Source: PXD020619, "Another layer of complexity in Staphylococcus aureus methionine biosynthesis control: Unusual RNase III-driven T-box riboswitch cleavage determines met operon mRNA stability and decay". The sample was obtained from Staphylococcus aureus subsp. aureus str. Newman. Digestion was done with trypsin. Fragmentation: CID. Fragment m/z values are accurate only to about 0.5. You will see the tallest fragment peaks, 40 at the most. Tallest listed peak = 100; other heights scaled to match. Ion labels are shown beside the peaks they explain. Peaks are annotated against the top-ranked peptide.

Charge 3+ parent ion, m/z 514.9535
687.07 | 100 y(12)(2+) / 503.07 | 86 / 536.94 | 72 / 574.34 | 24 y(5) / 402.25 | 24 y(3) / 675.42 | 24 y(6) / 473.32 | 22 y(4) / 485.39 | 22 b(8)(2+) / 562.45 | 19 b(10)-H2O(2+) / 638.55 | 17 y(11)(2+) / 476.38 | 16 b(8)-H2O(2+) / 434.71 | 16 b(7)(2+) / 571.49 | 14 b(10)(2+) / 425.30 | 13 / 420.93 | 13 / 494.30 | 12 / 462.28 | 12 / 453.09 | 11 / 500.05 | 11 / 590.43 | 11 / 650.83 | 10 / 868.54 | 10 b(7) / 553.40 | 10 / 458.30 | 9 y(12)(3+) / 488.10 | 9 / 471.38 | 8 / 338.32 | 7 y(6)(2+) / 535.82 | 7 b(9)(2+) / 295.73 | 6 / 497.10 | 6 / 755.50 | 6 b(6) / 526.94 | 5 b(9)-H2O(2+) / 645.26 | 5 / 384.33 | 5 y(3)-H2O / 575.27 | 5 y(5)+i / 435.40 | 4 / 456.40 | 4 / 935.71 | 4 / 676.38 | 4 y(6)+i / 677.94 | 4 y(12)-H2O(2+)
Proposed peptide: [+57.0215]-IPTKEEITTAINR (80%)
Measured neutral mass: 1541.839 Da